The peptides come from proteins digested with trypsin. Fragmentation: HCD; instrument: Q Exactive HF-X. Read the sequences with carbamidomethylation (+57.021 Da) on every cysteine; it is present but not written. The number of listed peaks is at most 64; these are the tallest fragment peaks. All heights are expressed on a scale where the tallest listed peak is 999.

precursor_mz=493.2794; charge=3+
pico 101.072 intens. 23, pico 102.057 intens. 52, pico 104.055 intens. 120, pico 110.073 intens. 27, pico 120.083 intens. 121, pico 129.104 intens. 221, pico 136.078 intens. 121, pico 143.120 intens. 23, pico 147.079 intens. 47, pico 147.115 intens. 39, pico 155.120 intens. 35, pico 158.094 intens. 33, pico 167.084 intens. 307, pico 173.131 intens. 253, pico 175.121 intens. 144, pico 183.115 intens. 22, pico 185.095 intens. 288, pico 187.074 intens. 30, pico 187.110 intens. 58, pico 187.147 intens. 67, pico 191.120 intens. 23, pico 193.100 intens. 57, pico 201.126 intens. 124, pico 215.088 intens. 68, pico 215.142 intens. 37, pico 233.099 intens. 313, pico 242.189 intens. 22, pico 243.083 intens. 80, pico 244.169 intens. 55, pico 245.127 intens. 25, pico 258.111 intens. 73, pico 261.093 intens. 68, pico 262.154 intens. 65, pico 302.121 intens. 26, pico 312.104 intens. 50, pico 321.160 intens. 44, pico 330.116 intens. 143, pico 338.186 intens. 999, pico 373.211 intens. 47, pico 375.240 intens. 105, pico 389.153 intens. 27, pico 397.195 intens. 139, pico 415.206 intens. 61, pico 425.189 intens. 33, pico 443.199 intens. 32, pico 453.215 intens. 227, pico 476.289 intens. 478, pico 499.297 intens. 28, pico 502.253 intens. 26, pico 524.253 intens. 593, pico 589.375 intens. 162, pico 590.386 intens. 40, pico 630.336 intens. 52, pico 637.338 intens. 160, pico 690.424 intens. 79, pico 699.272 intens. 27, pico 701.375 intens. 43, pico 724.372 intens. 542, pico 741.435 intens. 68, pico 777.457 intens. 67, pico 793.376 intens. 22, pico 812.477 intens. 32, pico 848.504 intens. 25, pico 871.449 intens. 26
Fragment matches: 175.121 y1 +R; 262.154 y2 +S; 375.240 y3 +L; 476.289 y4 +T; 589.375 y5 +I; 690.424 y6 +T; 777.457 y7 +S; 242.189 b2 +IK; 499.297 b5 +DAA; 630.336 b6 +M; 701.375 b7 +A; 158.094 y1-NH3; 245.127 y2-NH3; 871.449 b9-H2O; 104.055 M immonium
Best candidate: IKDAAMASTITLSR
Est. probability: 99%
Modifications: none; Theoretical neutral mass: 1476.7970 Da; Error: +13.1 ppm; Share of listed intensity explained: 19%; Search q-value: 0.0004; From protein: Aldo/keto reductase (RAK27_00515, A0AAW9JP74); Protein's organism: Carnobacterium maltaromaticum
Probable co-eluting peptide: EMSLADYR (2+, m/z 492.73): 261.093 b2; 338.186 y2; 453.215 y3; 524.253 y4; 637.338 y5; 724.372 y6